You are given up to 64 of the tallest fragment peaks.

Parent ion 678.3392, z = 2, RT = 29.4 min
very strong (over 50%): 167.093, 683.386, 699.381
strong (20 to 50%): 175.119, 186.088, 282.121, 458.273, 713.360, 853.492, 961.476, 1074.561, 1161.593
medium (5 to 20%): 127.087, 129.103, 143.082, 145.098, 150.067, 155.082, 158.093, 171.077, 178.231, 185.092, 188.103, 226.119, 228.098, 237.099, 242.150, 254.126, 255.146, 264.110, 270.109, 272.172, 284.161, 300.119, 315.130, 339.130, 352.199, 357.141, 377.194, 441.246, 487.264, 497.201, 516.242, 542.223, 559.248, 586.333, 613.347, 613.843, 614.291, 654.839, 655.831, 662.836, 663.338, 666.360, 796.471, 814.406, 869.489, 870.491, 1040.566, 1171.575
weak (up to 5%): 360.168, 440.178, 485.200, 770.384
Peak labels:
167.093	a1
1161.593	y10
961.476	y8
1074.561	y9
713.360	y6
282.121	b2
175.119	y1
814.406	y7
264.110	b2-H2O
487.264	y4
254.126	a2
158.093	y1-NH3
272.172	y2
255.146	y2-NH3
377.194	b3-H2O
Candidate peptides:
1. (cam)-HSIFTPETNPR (65%)
2. H(cam)SIFTPETNPR (25%)
These differ only in where the modification sits.
Taxon: Homo sapiens

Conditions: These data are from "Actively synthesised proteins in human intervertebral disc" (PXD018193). Sample from Homo sapiens. The study examines newly synthesised proteins in human intervertebral disc tissue to compare young (scoliosis surgery) and aged degenerated discs. Nucleus pulposus and annulus fibrosus explants were cultured ex vivo with heavy arginine and lysine so that only newly made proteins carry the label. Sample details: material: nucleus pulposus; treatment: ex vivo explant culture with heavy arginine and lysine in hypoxia (1% oxygen); time: 7 days; medium: arginine- and lysine-free alpha-MEM with 10% dialysed FBS, Arg6 and Lys4. The proteins underwent trypsin digestion. MS2 spectra: HCD, acquired on Orbitrap Fusion Lumos.